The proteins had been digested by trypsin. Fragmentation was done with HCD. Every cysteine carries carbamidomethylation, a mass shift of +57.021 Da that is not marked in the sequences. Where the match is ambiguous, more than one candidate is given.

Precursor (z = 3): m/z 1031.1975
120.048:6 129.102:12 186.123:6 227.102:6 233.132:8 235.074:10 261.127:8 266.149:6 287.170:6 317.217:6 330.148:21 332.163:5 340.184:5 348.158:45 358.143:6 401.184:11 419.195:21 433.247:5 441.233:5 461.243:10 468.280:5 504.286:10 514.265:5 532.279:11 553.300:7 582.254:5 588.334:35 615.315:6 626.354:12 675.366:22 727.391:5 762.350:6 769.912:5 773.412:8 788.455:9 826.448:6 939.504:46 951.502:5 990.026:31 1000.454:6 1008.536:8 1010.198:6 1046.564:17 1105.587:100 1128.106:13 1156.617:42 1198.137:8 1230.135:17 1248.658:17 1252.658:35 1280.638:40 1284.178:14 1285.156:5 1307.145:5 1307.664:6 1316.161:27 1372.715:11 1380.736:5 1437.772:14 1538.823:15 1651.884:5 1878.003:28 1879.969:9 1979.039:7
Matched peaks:
y3 +GLK 317.22
y6 +P(ox)SA 588.33
y7 +S 675.37
y8 +L 788.46
y9 +Y 951.50
y10 +G 1008.54
y11 +P 1105.59
y11(2+) 553.30
y12 +F 1252.66
y13 +K 1380.74
y14 +G 1437.77
y15 +T 1538.82
y15(2+) 769.91
y16 +I 1651.88
y16(2+) 826.45
y18 +PE 1878.00
y18(2+) 939.50
y19 +T 1979.04
y19(2+) 990.03
y20(2+) +I 1046.56
y21(2+) +Y 1128.11
y22(2+) +G 1156.62
b3 +ISM 332.16
b9 1000.45
y1-18 129.10
b7-18 762.35
internal GK 186.12
internal PE 227.10
internal TGK 287.17
internal PEI 340.18
internal ITPE 441.23
internal PEITGK 626.35
Possible sequences:
#1 ISMLATM(diox)GYITPEITGKFPGYLSP(ox)SAGLK - 40%